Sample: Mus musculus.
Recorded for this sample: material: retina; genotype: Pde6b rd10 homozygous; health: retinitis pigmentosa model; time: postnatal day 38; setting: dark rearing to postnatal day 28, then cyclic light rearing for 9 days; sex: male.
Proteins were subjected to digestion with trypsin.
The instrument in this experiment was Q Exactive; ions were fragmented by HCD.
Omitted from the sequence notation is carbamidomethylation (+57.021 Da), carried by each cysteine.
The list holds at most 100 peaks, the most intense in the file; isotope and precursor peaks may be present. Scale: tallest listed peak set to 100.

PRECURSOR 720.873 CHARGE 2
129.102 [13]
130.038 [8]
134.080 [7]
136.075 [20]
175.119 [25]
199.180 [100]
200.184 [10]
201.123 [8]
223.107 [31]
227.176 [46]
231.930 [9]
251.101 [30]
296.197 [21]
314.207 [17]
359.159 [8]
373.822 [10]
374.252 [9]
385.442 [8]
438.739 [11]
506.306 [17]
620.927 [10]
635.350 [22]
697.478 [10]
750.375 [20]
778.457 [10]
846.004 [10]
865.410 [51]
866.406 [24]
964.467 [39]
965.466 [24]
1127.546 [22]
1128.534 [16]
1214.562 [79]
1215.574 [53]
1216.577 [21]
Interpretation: LLSYVDDEAFIR
Certainty: 99%
PTMs: none
Chemical formula: C66H101N15O21
Theoretical neutral mass: 1439.7296 Da
Explained intensity: 83%
Bonds covered: 8 of 11
Neutral mass: 1439.731 Da
Peak assignments: imm Y (136.075), y1 (175.119), a2 (199.180), a2 iso1 (200.184), LS internal (201.123), SY-CO internal (223.107), b2 (227.176), SY internal (251.101), b3-H2O (296.197), b3 (314.207), y4 (506.306), y5 (635.350), y6 (750.375), y7 (865.410), y7 iso1 (866.406), y8 (964.467), y8 iso1 (965.466), y9 (1127.546), y10 (1214.562), y10 iso1 (1215.574), y10 iso2 (1216.577)